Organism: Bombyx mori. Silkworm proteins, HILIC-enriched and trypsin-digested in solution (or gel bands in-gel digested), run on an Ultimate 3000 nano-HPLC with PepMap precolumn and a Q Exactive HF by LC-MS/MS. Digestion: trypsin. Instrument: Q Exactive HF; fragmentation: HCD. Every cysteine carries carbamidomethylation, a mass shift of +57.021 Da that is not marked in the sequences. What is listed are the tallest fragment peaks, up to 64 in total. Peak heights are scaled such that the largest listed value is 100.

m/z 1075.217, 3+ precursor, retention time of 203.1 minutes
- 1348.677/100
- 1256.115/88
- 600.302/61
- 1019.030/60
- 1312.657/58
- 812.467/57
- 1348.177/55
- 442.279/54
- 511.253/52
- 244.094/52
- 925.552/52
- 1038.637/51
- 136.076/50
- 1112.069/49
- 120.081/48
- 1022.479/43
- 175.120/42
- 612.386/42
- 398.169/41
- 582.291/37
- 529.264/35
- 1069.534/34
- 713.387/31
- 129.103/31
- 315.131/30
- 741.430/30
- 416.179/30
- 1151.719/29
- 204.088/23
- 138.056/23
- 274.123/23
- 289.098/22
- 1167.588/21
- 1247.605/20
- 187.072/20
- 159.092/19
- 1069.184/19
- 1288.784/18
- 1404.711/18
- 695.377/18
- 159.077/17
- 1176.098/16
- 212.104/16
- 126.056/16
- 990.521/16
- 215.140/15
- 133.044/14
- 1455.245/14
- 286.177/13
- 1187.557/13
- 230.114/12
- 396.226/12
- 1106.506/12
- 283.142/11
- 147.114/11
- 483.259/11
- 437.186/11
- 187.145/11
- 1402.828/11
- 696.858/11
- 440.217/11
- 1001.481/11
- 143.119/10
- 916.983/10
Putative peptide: DAGATLAICQWGFDDEANHLLLAEGLPAVR
Confidence in the match: very strong
Lower-ranked matches: none
Mods: only the fixed ones | Chemical formula: C142H219N39O45S | Calculated mass: 3222.5768 Da | Intensity explained: 84% | Backbone bonds with an ion: 22 of 29 | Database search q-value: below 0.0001 | Observed mass: 3222.629 Da | Residues the ladder does not order: D1-A2, D14-A17, G25-L26, P27-V29
Assignments: {"y1": 175.120, "y4": 442.279, "y6": 612.386, "y7": 741.430, "y8": 812.467, "y9": 925.552, "y10": 1038.637, "y11": 1151.719, "y12": 1288.784, "y13": 1402.828, "y17^2": 916.983, "y18^2": 990.521, "y19^2": 1019.030, "y20^2": 1112.069, "y21^2": 1176.098, "y22^2": 1256.115, "y23^2": 1312.657, "y24^2": 1348.177, "y25^2": 1404.711, "y26^2": 1455.245, "b2": 187.072, "b3": 244.094, "b4": 315.131, "b5": 416.179, "b6": 529.264, "b7": 600.302, "b8": 713.387, "b10": 1001.481, "b11": 1187.557, "y21-NH3^2": 1167.588, "y22-NH3^2": 1247.605, "b5-H2O": 398.169, "b6-H2O": 511.253, "b7-H2O": 582.291, "b8-H2O": 695.377, "a2": 159.077, "p-NH3^3": 1069.534, "internal TL-CO": 187.145, "internal GAT-H2O": 212.104, "internal TL": 215.140, "internal GAT": 230.114, "internal IC": 274.123, "internal ATL": 286.177, "internal CQ": 289.098, "immonium F": 120.081, "immonium C(cam)": 133.044, "immonium W": 159.092, "y24^2+i": 1348.677}